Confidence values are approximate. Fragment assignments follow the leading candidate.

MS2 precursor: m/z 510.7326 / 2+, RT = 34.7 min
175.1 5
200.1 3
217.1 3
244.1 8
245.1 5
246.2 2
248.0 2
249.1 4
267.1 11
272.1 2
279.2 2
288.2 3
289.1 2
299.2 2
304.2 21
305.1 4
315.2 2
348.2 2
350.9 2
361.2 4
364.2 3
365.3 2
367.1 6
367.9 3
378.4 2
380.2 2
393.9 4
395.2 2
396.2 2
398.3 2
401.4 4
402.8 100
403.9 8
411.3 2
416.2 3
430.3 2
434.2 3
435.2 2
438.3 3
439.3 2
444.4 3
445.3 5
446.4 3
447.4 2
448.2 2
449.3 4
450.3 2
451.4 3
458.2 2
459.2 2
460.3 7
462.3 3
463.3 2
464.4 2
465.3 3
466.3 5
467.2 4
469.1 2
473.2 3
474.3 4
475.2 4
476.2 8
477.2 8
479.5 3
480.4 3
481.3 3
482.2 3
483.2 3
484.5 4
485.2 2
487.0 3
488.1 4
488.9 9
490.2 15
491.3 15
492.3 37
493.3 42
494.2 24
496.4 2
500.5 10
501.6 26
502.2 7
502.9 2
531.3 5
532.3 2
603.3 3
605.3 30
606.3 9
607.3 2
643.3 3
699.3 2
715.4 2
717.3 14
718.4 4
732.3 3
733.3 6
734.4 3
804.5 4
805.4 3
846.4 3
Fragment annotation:
m/z 175.1: y1 +R
m/z 304.2: y2 +E
m/z 490.2: y4 +GE
m/z 605.3: y5 +N[+0.9840]
m/z 733.3: y6 +K
m/z 804.5: y7 +A
m/z 402.8: y7^2
m/z 217.1: b2 +TD
m/z 288.2: b3 +A
m/z 416.2: b4 +K
m/z 531.3: b5 +N[+0.9840]
m/z 717.3: b7 +GE
m/z 846.4: b8 +E
m/z 473.2: y4-17
m/z 501.6: p-18^2
m/z 532.3: b5+i
m/z 606.3: y5+i
m/z 718.4: b7+i
m/z 734.4: y6+i
m/z 805.4: y7+i
Plausible peptides:
  TDAKN[+0.9840]GEER: fairly confident, 95%
Elemental formula: C39H65N13O19
Error: -1.3 ppm
Bond coverage: 6 of 8
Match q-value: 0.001
Protein: Leiomodin-1 (LMOD1, P29536)
Taxon: Homo sapiens
Neutral mass: 1019.451 Da
Order not fixed by the main ion series: T1-D2, G6-E7

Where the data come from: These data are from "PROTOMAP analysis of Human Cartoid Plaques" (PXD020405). Organism: Homo sapiens. Recorded for this sample: material: carotid atherosclerotic plaque tissue; clinical group: carotid atherosclerosis; method: SDS-PAGE in-gel tryptic digest, label-free LC-MS/MS; fraction: gel band 6. Proteins were subjected to digestion with trypsin. The data were collected using CID fragmentation. MS2 resolution: low (0.5 m/z tolerance).